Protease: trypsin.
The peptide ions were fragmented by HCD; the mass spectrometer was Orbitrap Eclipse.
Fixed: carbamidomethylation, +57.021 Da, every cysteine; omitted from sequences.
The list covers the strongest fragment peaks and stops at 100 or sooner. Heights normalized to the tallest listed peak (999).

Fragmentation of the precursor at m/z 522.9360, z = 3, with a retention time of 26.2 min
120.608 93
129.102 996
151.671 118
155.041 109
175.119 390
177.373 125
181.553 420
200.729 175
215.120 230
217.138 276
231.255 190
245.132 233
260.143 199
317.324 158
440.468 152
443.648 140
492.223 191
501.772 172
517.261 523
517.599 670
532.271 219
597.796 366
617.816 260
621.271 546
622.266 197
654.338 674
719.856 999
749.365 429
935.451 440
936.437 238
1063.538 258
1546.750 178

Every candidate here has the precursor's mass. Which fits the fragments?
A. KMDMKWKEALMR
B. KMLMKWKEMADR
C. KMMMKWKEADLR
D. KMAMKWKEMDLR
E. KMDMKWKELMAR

B

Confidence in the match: secure
Identified fragments: 175.119 is y1 | 217.138 is internal ML-28 | 245.132 is internal ML | 260.143 is b2 | 492.223 is y4 | 517.261 is precursor-17^3 | 517.599 is precursor-17^3 isotope | 532.271 is y8^2 | 597.796 is y9^2 | 621.271 is y5 | 654.338 is y10^2 | 719.856 is y11^2 | 749.365 is y6 | 935.451 is y7 | 1063.538 is y8